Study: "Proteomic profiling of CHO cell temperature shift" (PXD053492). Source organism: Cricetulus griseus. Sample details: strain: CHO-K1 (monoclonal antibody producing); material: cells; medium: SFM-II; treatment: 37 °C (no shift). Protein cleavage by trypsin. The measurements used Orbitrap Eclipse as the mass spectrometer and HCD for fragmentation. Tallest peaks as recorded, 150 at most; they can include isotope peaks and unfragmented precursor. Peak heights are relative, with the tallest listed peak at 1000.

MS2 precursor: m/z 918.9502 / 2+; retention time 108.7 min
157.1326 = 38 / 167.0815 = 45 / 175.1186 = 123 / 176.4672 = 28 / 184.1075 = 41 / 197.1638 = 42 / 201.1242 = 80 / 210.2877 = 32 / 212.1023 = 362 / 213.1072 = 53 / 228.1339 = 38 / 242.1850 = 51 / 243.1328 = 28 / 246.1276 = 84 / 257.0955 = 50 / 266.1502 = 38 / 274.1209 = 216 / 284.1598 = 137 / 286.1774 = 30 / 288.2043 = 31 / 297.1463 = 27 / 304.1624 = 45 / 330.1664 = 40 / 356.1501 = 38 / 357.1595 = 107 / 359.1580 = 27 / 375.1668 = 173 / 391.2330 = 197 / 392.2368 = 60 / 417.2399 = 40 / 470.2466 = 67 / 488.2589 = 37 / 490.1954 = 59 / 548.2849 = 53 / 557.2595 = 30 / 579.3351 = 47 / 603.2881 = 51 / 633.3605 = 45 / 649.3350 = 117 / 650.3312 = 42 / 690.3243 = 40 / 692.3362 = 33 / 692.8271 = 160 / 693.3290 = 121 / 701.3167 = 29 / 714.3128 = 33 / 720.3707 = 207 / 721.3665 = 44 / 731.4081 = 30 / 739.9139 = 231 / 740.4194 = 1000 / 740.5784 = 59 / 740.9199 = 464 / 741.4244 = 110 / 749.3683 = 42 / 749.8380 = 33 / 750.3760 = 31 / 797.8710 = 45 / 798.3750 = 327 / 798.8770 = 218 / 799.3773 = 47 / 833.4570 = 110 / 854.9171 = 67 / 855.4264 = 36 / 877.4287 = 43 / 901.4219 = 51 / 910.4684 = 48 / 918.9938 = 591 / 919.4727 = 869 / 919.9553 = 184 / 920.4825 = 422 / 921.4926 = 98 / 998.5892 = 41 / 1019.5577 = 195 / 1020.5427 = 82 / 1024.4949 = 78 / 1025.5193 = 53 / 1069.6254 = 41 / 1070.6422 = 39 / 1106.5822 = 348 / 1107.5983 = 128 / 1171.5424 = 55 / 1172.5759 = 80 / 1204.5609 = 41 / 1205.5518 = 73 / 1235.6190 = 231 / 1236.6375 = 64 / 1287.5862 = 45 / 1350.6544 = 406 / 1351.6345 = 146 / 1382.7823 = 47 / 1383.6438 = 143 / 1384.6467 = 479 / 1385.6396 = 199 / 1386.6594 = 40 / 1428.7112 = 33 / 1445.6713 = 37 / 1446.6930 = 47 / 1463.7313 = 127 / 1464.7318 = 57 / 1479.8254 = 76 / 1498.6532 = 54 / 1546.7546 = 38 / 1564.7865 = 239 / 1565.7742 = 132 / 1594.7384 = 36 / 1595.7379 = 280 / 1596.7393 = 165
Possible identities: {"KIPN(+0.98)PDFFEDLEPFK": "fair, 80%", "something unlisted": "speculative, 20%"}
Matched peaks:
391.2330	y_3
633.3605	y_5
877.4287	y_7
1024.4949	y_8
1383.6438	y_11
692.3362	y_11^2+
1498.6532	y_12
749.8380	y_12^2+
1595.7379	y_13
798.3750	y_13^2+
854.9171	y_14^2+
242.1850	b_2
1204.5609	b_10
1446.6930	b_12
392.2368	y_3 isotope
798.8770	y_13^2+ isotope
799.3773	y_13^2+ 2nd isotope
855.4264	y_14^2+ isotope
1596.7393	y_13 isotope